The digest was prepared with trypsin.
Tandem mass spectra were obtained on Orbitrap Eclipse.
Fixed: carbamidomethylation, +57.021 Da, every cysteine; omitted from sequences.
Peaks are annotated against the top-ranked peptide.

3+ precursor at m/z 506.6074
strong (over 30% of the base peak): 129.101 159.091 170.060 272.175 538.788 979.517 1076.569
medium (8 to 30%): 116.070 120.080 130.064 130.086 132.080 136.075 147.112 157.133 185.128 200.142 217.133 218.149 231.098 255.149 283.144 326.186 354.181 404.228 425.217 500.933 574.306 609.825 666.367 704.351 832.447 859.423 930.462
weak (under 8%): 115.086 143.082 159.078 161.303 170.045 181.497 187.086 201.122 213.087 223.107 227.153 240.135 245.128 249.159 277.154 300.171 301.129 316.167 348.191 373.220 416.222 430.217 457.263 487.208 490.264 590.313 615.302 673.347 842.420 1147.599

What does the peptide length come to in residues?
12 residues.

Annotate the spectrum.
147.11 (y(1) +K), 218.15 (y(2) +A), 404.23 (y(3) +W), 590.31 (y(4) +W), 704.35 (y(5) +N), 832.45 (y(6) +K), 979.52 (y(7) +F), 490.26 (y(7)^2), 1076.57 (y(8) +P), 538.79 (y(8)^2), 1147.60 (y(9) +A), 574.31 (y(9)^2), 609.83 (y(10)^2 +A), 666.37 (y(11)^2 +L), 300.17 (b(2) +WL), 129.10 (y(1)-H2O), 130.09 (y(1)-NH3), 201.12 (y(2)-NH3), 272.18 (a(2)), 500.93 (prec-NH3^3), 115.09 (internal-AA-CO), 143.08 (internal-AA), 157.13 (internal-LA-CO), 185.13 (internal-LA), 217.13 (internal-PF-CO), 240.14 (internal-AAP), 245.13 (internal-PF), 301.13 (internal-NW), 316.17 (internal-APF), 487.21 (internal-NWW), 615.30 (internal-KNWW), 673.35 (internal-PFKNW), 859.42 (internal-PFKNWW), 120.08 (Imm-F), 159.09 (Imm-W)

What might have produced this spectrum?
WLAAPFKNWWAK [very high]

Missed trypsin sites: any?
1 (after K7).

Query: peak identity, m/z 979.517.
m/z 979.517 is identified as y(7), representing the last 7 residues (FKNWWAK), charge 1+.

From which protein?
Rhoptry neck protein 2 (RON2, B6KV60), residues 1393 to 1404.

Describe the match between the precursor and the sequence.
theoretical_mz=506.6066; error=+1.6 ppm.